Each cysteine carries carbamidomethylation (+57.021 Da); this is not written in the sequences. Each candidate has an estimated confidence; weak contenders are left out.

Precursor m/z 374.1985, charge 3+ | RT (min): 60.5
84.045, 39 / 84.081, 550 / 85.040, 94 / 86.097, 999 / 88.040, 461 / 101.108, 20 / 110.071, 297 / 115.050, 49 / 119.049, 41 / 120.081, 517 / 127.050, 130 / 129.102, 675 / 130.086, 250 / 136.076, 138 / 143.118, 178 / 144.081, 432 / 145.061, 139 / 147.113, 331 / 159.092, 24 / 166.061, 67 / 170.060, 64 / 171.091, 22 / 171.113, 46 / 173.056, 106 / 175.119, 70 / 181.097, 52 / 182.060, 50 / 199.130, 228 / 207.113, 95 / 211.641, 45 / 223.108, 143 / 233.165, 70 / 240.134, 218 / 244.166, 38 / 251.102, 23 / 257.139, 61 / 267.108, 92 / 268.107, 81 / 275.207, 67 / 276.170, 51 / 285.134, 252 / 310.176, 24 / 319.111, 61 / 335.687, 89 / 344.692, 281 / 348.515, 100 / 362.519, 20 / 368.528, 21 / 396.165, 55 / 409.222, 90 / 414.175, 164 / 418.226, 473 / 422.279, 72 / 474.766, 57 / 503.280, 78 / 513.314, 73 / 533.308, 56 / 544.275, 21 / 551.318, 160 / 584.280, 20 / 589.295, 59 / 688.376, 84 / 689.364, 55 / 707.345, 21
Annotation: y(1) +K (147.113), y(2) +K (275.207), y(3) +F (422.279), y(3)++ (211.641), y(4) +E (551.318), y(5) +H (688.376), y(5)++ (344.692), y(6)++ +F (418.226), y(7)++ +L (474.766), y(8)++ +G (503.280), b(2) +DG (173.056), y(1)-H2O (129.102), y(1)-NH3 (130.086), y(4)-H2O (533.308), y(5)-H2O++ (335.687), y(6)-H2O++ (409.222), a(1) (88.040), a(2) (145.061), internal-GL-CO (143.118), internal-GL (171.113), internal-FH-CO (257.139), internal-HE (267.108), internal-FK (276.170), internal-FH (285.134), internal-FHE-H2O (396.165), internal-FHE (414.175), imm(E-H2O) (84.045), imm(K-NH3) (84.081), imm(L/I) (86.097), imm(K) (101.108), imm(H) (110.071), imm(F) (120.081)
Suggested sequence: DGLFHEFKK
Confidence in the match: 99%
Mods: none | Theoretical neutral mass: 1119.5713 Da | Intensity explained: 72% | Bond coverage: 8 of 8 | Protein's organism: Homo sapiens | Residues whose order the peaks leave open: none

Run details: Sample origin: Homo sapiens. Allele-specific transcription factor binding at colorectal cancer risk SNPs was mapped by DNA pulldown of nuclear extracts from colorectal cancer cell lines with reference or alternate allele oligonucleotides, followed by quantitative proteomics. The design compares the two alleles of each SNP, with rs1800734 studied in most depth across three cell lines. Proteins were subjected to digestion with trypsin. MS2 fragmentation method: HCD.